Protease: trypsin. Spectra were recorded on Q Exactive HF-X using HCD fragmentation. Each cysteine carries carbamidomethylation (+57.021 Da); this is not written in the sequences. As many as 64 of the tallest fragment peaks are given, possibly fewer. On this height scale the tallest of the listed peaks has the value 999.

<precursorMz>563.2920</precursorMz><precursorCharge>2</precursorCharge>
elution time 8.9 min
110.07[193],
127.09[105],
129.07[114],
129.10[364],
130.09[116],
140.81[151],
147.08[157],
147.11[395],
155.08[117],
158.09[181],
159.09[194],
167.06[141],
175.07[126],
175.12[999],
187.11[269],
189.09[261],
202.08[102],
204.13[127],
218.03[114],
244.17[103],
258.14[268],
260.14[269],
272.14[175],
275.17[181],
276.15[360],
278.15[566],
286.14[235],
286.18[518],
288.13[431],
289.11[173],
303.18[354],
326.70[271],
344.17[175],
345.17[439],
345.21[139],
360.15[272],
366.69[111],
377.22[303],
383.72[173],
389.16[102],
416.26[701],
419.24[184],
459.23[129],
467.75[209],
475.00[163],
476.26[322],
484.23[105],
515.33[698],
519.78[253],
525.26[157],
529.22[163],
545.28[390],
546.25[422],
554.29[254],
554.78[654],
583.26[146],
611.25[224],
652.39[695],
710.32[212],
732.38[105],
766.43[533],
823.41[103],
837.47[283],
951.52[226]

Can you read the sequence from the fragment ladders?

The precursor at m/z 563.2920 with charge 2+ has a neutral mass of 1124.569 Da.

y-ion ladder, read starting at the C-terminus, from H2O plus a proton (19.018):
y1 175.12: +156.10 = R
y2 303.18: +128.06 = Q
y3 416.26: +113.08 = L/I
y4 515.33: +99.07 = V
y5 652.39: +137.06 = H
y6 766.43: +114.04 = N
y7 837.47: +71.04 = A
y8 951.52: +114.05 = N
Remaining mass between the last y ion and MH+: 174.06 = tentatively S + S

From a start of one proton (1.007), the b ions read from the N-terminal end:
b2 175.07: +174.06 = tentatively S + S
b3 289.11: +114.04 = N
b4 360.15: +71.04 = A
b6 611.25: +251.10 = tentatively H + N, order unknown
b7 710.32: +99.07 = V
b8 823.41: +113.09 = L/I
From the final b ion to the full peptide (MH+, water subtracted): 284.16 = tentatively Q + R, order unknown

What the steps support is [174.06 Da]NANHVLQR; they leave the rest open. Each L may be isoleucine.

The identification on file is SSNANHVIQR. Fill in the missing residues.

Gap 174.06 -> SS (174.064)
Whole peptide: calculated 1124.569 Da, measured 1124.569.

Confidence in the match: near certain, 99%
Assigned peaks: 175.12 (y1), 303.18 (y2), 416.26 (y3), 515.33 (y4), 652.39 (y5), 326.70 (y5^2+), 766.43 (y6), 383.72 (y6^2+), 837.47 (y7), 419.24 (y7^2+), 951.52 (y8), 476.26 (y8^2+), 519.78 (y9^2+), 175.07 (b2), 289.11 (b3), 360.15 (b4), 611.25 (b6), 710.32 (b7), 823.41 (b8), 158.09 (y1-NH3), 467.75 (y8-NH3^2+), 147.08 (a2), 583.26 (a6), 554.29 (precursor-H2O^2+), 554.78 (precursor-NH3^2+), 202.08 (SN internal), 110.07 (imm H)